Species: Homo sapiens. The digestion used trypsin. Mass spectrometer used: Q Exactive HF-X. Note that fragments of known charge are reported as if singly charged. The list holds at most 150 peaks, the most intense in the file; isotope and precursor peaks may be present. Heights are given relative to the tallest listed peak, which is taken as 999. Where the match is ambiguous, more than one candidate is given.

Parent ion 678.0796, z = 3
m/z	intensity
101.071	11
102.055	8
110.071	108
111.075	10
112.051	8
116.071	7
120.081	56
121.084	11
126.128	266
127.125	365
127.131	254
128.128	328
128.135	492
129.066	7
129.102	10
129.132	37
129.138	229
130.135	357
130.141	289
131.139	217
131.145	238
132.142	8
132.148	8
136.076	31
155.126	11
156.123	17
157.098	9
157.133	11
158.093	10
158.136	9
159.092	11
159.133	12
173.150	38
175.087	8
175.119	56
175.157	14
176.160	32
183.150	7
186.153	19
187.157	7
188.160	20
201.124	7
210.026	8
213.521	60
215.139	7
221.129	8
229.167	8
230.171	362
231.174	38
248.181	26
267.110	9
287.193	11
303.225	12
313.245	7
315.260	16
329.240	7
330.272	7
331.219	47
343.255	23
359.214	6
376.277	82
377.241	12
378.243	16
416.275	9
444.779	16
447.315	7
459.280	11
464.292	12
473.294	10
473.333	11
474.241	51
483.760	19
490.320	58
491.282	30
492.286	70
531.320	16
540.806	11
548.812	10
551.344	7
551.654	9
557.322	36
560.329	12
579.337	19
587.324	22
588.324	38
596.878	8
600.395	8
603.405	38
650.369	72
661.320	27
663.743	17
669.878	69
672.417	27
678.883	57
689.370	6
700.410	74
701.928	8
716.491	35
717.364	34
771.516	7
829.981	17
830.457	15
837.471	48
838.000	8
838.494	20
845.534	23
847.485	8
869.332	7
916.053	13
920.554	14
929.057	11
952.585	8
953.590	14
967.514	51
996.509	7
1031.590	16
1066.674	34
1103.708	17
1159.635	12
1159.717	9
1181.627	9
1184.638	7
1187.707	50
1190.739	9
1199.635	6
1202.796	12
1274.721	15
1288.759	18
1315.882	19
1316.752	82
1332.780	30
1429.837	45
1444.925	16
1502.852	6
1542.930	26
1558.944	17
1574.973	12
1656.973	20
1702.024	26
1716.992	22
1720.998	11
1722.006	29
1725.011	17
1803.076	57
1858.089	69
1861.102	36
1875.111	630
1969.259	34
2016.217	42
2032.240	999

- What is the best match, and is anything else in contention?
  [+229.1629]-TQEELK[+229.1629]ELLNK[+229.1629]
ID confidence: 99%

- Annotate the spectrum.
  376.277 -> y1, 490.320 -> y2, 603.405 -> y3, 716.491 -> y4, 845.534 -> y5, 1202.796 -> y6, 1315.882 -> y7, 1444.925 -> y8, 1702.024 -> y10, 331.219 -> b1, 459.280 -> b2, 588.324 -> b3, 717.364 -> b4, 830.457 -> b5, 1187.707 -> b6, 1316.752 -> b7, 1429.837 -> b8, 1542.930 -> b9, 1656.973 -> b10, 473.294 -> y2-NH3, 650.369 -> b7-NH3++, 303.225 -> a1, 560.329 -> a3, 689.370 -> a4, 1159.717 -> a6, 1288.759 -> a7, 2032.240 -> precursor, 101.071 -> Q immonium, 102.055 -> E immonium, 230.171 -> cleaved tag, 126.128 -> reporter, 127.125 -> reporter, 127.131 -> reporter, 128.128 -> reporter, 128.135 -> reporter, 129.132 -> reporter, 129.138 -> reporter, 130.135 -> reporter, 130.141 -> reporter, 131.139 -> reporter, 131.145 -> reporter, 132.142 -> reporter 13C, 132.148 -> reporter 13C, 231.174 -> cleaved tag 13C

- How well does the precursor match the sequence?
  The m/z should be 678.0801 in theory, so the error is -0.7 ppm.